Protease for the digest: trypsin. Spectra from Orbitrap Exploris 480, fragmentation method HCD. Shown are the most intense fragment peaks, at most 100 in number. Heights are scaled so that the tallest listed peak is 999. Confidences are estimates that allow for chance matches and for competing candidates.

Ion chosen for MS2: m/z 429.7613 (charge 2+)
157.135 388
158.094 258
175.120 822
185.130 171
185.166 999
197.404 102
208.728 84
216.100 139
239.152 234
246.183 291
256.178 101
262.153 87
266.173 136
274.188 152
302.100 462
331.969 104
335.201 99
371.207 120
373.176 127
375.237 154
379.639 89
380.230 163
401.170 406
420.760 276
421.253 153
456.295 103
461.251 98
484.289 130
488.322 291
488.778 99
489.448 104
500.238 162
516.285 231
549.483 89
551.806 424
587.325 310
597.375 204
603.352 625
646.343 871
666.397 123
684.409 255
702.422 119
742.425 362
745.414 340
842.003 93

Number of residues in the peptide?
7 residues in total.

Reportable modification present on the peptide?
Nope.

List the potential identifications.
VRDILSR
Match probability: 99%

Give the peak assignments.
y1-NH3: 158.09
y1: 175.12
b2-NH3: 239.15
b2: 256.18
y2: 262.15
b3: 371.21
y3: 375.24
y6^2: 380.23
parent-H2O^2: 420.76
parent-NH3^2: 421.25
a4: 456.30
b4: 484.29
y4: 488.32
b5: 597.38
y5: 603.35
b6-H2O: 666.40
b6: 684.41
y6-NH3: 742.43

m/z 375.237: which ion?
What appears at m/z 375.237 is y3, namely the last 3 residues (LSR), charge 1+.

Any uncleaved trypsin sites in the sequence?
Missed sites: 1, after R2.

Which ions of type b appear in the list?
b2, b3, b4, b5 and b6.